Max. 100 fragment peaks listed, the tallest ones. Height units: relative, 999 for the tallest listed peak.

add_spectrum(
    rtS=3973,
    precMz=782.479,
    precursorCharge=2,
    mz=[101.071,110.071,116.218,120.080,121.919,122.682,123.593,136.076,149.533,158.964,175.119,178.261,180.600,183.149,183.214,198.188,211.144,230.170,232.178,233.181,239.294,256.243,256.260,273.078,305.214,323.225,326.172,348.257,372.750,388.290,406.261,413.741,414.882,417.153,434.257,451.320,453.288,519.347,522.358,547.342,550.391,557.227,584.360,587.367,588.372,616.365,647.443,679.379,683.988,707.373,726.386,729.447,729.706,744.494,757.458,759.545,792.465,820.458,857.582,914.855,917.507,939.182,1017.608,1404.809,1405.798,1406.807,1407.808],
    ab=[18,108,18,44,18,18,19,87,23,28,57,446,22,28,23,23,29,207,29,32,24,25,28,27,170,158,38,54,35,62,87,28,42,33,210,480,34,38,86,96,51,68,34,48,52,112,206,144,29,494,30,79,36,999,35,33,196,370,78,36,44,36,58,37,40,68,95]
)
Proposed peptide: (+304.21)-ELC(+57.02)LPPVK(+304.21) [firm, 99%]
Modified residues: a TMTpro tag on the N-terminus, carbamidomethylation on C3 and a TMTpro tag on K8
Elemental formula: C59[13C]14H124N12[15N]4O18S
Theoretical neutral mass: 1562.9351 Da
Matched intensity: 58%
Backbone bonds with an ion: 7 of 7
Organism: Mus musculus
Order not fixed by the main ion series: none
Peaks accounted for:
183.149 int. LP-CO
211.144 int. LP
305.214 tag ion
372.750 y4^2+
406.261 a1
434.257 b1
451.320 y1
519.347 a2
547.342 b2
550.391 y2
647.443 y3
679.379 a3
707.373 b3
744.494 y4
792.465 a4
820.458 b4
857.582 y5
917.507 b5
1017.608 y6

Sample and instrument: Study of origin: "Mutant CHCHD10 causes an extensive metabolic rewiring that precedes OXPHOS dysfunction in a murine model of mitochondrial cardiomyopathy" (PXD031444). This one is from Mus musculus. The sample: material: heart. Protease for the digest: trypsin. The measurements used Orbitrap Fusion Lumos as the mass spectrometer and HCD for fragmentation.